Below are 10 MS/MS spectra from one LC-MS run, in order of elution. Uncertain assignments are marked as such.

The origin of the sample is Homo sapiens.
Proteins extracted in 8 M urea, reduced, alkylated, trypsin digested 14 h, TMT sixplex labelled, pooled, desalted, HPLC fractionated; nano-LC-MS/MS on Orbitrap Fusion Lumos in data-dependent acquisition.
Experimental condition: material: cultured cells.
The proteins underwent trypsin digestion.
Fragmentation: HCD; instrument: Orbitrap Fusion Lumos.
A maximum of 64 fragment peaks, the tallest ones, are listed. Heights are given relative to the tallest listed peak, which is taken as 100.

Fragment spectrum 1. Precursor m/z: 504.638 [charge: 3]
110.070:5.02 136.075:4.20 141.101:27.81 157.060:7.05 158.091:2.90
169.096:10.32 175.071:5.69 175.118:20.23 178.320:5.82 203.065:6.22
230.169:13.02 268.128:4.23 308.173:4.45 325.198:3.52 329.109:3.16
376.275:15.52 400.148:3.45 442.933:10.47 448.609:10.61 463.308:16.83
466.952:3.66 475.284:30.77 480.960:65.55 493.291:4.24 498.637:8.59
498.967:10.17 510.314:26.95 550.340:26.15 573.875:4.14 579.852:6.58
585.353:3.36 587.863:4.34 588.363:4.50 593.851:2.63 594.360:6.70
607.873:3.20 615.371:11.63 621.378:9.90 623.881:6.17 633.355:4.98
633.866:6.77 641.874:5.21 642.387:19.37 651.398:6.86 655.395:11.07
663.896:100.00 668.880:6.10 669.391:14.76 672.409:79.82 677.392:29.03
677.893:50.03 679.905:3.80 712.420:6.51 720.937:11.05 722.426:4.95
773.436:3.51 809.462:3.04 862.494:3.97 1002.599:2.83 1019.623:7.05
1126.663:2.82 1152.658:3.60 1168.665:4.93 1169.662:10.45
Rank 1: APPARPVK(tmt)GAYR
Conf.: 99%
Close rivals: n/a
Elemental formula: C66[13C]4H115N20[15N]O16
Species: Homo sapiens
Measured neutral mass: 1510.892 Da
Peaks accounted for: 175.12 [y1], 1019.62 [y7], 510.31 [y7++], 588.36 [y8++], 623.88 [y9++], 672.41 [y10++], 448.61 [y10+++], 720.94 [y11++], 480.96 [y11+++], 169.10 [b2], 493.29 [b5], 587.86 [b10++], 669.39 [b11++], 158.09 [y1-NH3], 1002.60 [y7-NH3], 579.85 [y8-NH3++], 615.37 [y9-NH3++], 663.90 [y10-NH3++], 712.42 [y11-NH3++], 475.28 [b5-H2O], 141.10 [a2], 498.64 [precursor-H2O+++], 498.97 [precursor-NH3+++], 325.20 [int(PAR)], 136.08 [immonium Y], 230.17 [intact tag]

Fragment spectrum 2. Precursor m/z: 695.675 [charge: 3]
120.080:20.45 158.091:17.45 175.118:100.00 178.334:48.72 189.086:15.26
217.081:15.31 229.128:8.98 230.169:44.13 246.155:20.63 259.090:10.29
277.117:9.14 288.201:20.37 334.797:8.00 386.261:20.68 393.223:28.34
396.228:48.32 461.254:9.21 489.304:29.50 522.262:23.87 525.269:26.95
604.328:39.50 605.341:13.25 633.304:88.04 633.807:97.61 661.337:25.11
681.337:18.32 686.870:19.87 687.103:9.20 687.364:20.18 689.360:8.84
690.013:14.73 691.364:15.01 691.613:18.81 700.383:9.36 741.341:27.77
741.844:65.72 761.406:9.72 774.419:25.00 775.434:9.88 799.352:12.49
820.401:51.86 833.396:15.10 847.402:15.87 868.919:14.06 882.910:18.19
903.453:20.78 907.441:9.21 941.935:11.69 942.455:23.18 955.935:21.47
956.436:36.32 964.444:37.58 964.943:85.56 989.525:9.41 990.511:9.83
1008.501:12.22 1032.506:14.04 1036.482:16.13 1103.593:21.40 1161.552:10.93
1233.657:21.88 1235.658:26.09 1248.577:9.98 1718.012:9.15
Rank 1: MK(tmt)DTDSEEEIREAFR
Conf.: 98%
Close rivals: n/a
Elemental formula: C84[13C]4H142N23[15N]O32S
Species: Homo sapiens
Measured neutral mass: 2084.003 Da
Peaks accounted for: 175.12 [y1], 393.22 [y3], 522.26 [y4], 396.23 [y6++], 525.27 [y8++], 633.30 [y10++], 741.34 [y12++], 489.30 [b2], 604.33 [b3], 820.40 [b5], 907.44 [b6], 1036.48 [b7], 158.09 [y1-NH3], 661.34 [y5-NH3], 774.42 [y6-NH3], 903.45 [y7-NH3], 1032.51 [y8-NH3], 1161.55 [y9-NH3], 1248.58 [y10-NH3], 687.36 [b4-H2O], 189.09 [int(DT-CO)], 217.08 [int(DT)], 259.09 [int(EE)], 689.36 [int(K(tmt)DTD)], 120.08 [immonium F], 230.17 [intact tag], 633.81 [y10++ isotope]

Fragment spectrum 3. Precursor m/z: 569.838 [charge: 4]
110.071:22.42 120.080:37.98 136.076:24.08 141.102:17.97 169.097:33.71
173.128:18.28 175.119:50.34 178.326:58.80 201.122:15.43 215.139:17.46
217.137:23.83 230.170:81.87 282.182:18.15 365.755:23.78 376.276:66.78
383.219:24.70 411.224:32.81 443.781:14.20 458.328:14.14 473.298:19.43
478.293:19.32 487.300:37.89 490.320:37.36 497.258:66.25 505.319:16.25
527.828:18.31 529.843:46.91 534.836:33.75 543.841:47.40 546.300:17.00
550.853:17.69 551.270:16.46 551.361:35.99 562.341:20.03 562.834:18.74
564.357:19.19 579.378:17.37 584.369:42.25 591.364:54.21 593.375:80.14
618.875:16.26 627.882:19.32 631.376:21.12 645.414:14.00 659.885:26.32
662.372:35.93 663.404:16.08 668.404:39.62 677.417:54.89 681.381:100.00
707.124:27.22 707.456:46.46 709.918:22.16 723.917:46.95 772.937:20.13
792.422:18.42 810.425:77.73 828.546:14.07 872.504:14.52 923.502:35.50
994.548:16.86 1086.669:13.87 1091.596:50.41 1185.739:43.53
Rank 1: (tmt)-KISSIQSIVPALEIANAHR
Conf.: 98%
Close rivals: n/a
Elemental formula: C98[13C]4H175N28[15N]O29
Species: Homo sapiens
Measured neutral mass: 2275.323 Da
Peaks accounted for: 175.12 [y1], 383.22 [y3], 497.26 [y4], 681.38 [y6], 810.43 [y7], 923.50 [y8], 994.55 [y9], 1091.60 [y10], 546.30 [y10++], 645.41 [b4], 443.78 [b6++], 487.30 [b7++], 1086.67 [b8], 543.84 [b8++], 1185.74 [b9], 593.38 [b9++], 677.42 [b11++], 551.27 [y5-NH3], 792.42 [y7-H2O], 478.29 [b7-H2O++], 534.84 [b8-H2O++], 584.37 [b9-H2O++], 668.40 [b11-H2O++], 141.10 [int(PA-CO)], 169.10 [int(PA)], 173.13 [int(IS-CO)], 201.12 [int(IS)], 282.18 [int(PAL)], 411.22 [int(PALE)], 110.07 [immonium H], 230.17 [intact tag]

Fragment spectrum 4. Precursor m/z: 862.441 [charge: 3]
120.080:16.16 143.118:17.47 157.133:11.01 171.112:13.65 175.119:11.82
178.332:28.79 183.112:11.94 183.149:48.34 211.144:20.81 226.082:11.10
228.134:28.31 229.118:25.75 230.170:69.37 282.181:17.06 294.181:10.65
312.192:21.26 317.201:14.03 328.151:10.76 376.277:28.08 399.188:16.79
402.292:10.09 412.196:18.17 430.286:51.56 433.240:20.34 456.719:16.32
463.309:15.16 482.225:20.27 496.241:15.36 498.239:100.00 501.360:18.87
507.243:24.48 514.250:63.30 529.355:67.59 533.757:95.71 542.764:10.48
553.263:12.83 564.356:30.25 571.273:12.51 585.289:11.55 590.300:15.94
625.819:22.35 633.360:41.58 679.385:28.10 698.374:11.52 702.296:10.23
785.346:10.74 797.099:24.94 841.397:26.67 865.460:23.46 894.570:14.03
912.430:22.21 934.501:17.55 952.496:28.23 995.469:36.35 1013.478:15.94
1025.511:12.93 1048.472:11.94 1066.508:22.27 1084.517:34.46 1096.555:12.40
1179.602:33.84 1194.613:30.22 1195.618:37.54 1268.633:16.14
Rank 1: NQQDDGK(tmt)MFIGGLSWDTSK(tmt)
Conf.: 90%
Close rivals: n/a
Elemental formula: C107[13C]8H179N27[15N]2O36S
Species: Homo sapiens
Measured neutral mass: 2584.301 Da
Peaks accounted for: 376.28 [y1], 463.31 [y2], 564.36 [y3], 679.39 [y4], 865.46 [y5], 433.24 [y5++], 952.50 [y6], 226.08 [b2-NH3], 120.08 [immonium F], 230.17 [intact tag]

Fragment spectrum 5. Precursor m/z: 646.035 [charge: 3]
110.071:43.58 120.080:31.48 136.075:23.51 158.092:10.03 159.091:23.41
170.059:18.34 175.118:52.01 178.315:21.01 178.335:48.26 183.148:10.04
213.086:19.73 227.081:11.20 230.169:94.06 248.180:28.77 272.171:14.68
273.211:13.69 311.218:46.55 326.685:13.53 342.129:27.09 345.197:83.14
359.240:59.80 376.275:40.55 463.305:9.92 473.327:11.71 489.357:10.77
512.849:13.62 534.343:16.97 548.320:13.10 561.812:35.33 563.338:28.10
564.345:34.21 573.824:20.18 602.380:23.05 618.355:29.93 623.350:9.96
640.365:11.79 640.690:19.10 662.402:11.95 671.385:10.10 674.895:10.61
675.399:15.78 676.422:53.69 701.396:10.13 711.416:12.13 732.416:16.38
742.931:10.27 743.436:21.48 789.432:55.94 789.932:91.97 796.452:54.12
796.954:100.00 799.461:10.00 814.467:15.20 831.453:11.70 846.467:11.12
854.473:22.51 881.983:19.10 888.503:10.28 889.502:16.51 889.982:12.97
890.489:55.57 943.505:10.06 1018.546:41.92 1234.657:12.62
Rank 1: (tmt)-N(deam)K(tmt)YQELINDIAR
Conf.: 99%
Close rivals: n/a
Elemental formula: C80[13C]8H144N20[15N]2O26
Species: Homo sapiens
Measured neutral mass: 1935.083 Da
Peaks accounted for: 175.12 [y1], 359.24 [y3], 701.40 [y6], 814.47 [y7], 796.45 [y11++], 345.20 [b1], 561.81 [b5++], 618.36 [b6++], 674.90 [b7++], 789.43 [b9++], 158.09 [y1-NH3], 640.37 [precursor-NH3+++], 136.08 [immonium Y], 230.17 [intact tag], 675.40 [b7++ isotope], 789.93 [b9++ isotope], 796.95 [y11++ isotope]

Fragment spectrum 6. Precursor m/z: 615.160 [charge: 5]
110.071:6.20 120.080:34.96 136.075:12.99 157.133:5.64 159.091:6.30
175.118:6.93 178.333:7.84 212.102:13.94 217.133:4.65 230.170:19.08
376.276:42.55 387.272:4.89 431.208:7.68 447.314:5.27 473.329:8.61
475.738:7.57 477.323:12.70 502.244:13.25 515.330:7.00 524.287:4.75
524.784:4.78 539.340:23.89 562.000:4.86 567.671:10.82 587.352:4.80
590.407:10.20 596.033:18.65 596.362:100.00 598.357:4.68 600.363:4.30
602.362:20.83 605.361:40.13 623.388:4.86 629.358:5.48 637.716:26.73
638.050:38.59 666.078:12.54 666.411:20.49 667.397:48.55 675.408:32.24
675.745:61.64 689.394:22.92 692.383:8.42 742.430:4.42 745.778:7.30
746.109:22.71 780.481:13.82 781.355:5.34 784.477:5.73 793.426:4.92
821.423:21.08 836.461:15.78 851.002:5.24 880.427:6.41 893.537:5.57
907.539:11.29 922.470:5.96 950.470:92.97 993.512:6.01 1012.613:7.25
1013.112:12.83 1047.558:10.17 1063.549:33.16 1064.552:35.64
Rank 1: (tmt)-K(tmt)LLEGEESRISLPLPNFSSLNLR picked at isotope +1
Conf.: 90%
Close rivals: n/a
Elemental formula: C132[13C]8H234N34[15N]2O40
Species: Homo sapiens
Measured neutral mass: 3070.764 Da (M+1 peak)
Peaks accounted for: 175.12 [y1], 515.33 [y4], 602.36 [y5], 689.39 [y6], 836.46 [y7], 1047.56 [y9], 524.29 [y9++], 629.36 [y11++], 851.00 [b11++], 567.67 [b11+++], 907.54 [b12++], 605.36 [b12+++], 637.72 [b13+++], 1012.61 [b14++], 675.41 [b14+++], 745.78 [b16+++], 742.43 [b9-NH3++], 120.08 [immonium F], 230.17 [intact tag], 524.78 [y9++ isotope], 638.05 [b13+++ isotope], 675.75 [b14+++ isotope], 746.11 [b16+++ isotope], 1013.11 [b14++ isotope]

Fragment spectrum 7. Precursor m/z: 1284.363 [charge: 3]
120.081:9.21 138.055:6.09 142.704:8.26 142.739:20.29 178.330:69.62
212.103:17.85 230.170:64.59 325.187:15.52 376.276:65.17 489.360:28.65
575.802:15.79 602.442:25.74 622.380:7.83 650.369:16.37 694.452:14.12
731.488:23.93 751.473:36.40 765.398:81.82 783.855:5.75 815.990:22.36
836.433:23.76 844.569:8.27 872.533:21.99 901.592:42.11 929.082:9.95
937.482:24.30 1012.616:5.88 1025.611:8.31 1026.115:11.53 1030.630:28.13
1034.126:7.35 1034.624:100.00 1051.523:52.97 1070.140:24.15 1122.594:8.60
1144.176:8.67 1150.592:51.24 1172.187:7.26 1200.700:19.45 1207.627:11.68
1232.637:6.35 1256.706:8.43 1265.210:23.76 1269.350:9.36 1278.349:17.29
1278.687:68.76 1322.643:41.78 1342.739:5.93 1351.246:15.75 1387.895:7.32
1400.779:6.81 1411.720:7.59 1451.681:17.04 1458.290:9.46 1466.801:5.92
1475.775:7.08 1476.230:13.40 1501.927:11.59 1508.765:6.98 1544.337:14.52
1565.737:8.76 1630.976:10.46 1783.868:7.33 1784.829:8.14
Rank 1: (tmt)-YGK(lac)DATNVGDEGGFAPNILENK(tmt)EGLELLK(tmt)
Conf.: 75%
Close rivals: n/a
Measured neutral mass: 3850.067 Da
Peaks accounted for: 376.28 [y1], 489.36 [y2], 602.44 [y3], 731.49 [y4], 844.57 [y5], 901.59 [y6], 1030.63 [y7], 1387.90 [y8], 694.45 [y8++], 1501.93 [y9], 751.47 [y9++], 1630.98 [y10], 815.99 [y10++], 872.53 [y11++], 929.08 [y12++], 1034.62 [y14++], 1070.14 [y15++], 1172.19 [y17++], 1200.70 [y18++], 1265.21 [y19++], 1351.25 [y21++], 1400.78 [y22++], 650.37 [b3], 765.40 [b4], 836.43 [b5], 937.48 [b6], 1051.52 [b7], 1150.59 [b8], 575.80 [b8++], 1207.63 [b9], 1322.64 [b10], 1451.68 [b11], 1565.74 [b13], 1012.62 [y7-H2O], 1025.61 [y14-H2O++], 1026.12 [y14-NH3++], 1256.71 [y19-NH3++], 1342.74 [y21-NH3++], 622.38 [a3], 1122.59 [a8], 1278.35 [precursor-H2O+++], 1278.69 [precursor-NH3+++], 212.10 [int(PN)], 325.19 [int(PNI)], 120.08 [immonium F], 230.17 [intact tag]

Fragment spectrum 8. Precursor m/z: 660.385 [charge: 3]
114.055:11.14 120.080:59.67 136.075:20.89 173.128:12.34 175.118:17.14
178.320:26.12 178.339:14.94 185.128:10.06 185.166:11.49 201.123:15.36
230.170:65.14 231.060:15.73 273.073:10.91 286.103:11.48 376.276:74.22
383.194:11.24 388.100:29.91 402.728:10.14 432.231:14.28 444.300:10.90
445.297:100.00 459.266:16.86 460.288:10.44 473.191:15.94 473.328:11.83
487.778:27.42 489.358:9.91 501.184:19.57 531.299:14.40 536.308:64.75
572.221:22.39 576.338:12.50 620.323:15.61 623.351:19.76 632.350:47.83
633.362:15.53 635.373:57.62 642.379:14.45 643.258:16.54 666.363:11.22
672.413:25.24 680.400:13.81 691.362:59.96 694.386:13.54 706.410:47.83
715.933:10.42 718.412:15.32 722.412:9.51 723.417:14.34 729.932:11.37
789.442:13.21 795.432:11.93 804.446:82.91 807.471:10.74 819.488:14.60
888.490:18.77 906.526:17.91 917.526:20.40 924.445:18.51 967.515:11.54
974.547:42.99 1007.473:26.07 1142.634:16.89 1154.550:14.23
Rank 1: (tmt)-FGAN(deam)AILGVSLAVC(cam)K(tmt)
Conf.: 95%
Close rivals: n/a
Elemental formula: C84[13C]8H153N19[15N]2O24S
Measured neutral mass: 1978.133 Da
Peaks accounted for: 376.28 [y1], 536.31 [y2], 635.37 [y3], 706.41 [y4], 819.49 [y5], 906.53 [y6], 620.32 [b4], 691.36 [b5], 804.45 [b6], 917.53 [b7], 974.55 [b8], 1142.63 [b10-H2O], 120.08 [immonium F], 230.17 [intact tag]

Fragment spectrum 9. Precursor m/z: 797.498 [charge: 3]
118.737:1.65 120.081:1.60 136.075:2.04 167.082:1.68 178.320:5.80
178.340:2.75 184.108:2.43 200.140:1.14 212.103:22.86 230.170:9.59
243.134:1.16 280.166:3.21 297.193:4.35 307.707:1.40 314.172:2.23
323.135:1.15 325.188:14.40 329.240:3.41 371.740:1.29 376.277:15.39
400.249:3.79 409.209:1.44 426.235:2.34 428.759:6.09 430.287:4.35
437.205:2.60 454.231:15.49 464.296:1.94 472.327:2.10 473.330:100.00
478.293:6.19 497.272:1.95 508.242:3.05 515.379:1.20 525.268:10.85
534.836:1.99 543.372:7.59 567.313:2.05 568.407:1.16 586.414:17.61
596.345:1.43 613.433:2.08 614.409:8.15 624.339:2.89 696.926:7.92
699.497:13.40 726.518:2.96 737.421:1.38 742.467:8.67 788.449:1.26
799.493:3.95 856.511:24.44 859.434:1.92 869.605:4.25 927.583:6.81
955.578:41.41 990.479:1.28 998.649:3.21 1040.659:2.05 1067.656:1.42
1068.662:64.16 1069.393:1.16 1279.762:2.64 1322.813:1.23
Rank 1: (tmt)-VTIAQGGVLPNIQ(deam)AVLLPK(tmt)
Conf.: 99%
Close rivals: n/a
Elemental formula: C105[13C]8H194N24[15N]2O29
Measured neutral mass: 2389.472 Da
Peaks accounted for: 376.28 [y1], 473.33 [y2], 586.41 [y3], 699.50 [y4], 869.61 [y6], 998.65 [y7], 329.24 [b1], 430.29 [b2], 543.37 [b3], 614.41 [b4], 742.47 [b5], 799.49 [b6], 856.51 [b7], 955.58 [b8], 1068.66 [b9], 1279.76 [b11], 568.41 [y3-H2O], 515.38 [a3], 927.58 [a8], 184.11 [int(PN-CO)], 212.10 [int(PN)], 243.13 [int(IQ(deam))], 314.17 [int(IQ(deam)A)], 325.19 [int(LPN)], 454.23 [int(PNIQ(deam))], 525.27 [int(PNIQ(deam)A)], 624.34 [int(PNIQ(deam)AV)], 230.17 [intact tag]

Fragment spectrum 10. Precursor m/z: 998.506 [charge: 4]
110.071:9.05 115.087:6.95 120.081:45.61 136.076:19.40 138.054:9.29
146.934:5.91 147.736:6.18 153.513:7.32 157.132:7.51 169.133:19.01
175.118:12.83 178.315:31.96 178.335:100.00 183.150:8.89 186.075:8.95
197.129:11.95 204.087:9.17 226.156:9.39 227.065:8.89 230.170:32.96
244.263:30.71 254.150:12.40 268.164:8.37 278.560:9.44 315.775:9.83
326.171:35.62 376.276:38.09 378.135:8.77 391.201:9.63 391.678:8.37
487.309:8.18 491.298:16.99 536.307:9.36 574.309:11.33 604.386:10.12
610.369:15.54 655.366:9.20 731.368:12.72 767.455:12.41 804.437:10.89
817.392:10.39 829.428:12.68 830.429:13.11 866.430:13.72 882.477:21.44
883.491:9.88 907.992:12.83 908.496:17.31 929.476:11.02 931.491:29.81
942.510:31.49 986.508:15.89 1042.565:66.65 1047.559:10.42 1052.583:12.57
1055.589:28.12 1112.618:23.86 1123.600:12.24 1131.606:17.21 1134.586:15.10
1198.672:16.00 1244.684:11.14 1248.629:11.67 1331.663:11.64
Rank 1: (tmt)-WTEYGLTFTEK(tmt)WNTDN(deam)TLGTEITVEDQLAR
Conf.: 30%
Close rivals: (tmt)-WTEYGLTFTEK(tmt)WN(deam)TDNTLGTEITVEDQLAR (30%)
Measured neutral mass: 3989.995 Da
Peaks accounted for for the first candidate: 175.12 [y1], 731.37 [y6], 830.43 [y7], 931.49 [y8], 1331.66 [y12], 866.43 [b5], 907.99 [b11++], 120.08 [immonium F], 136.08 [immonium Y], 230.17 [intact tag], 908.50 [b11++ isotope]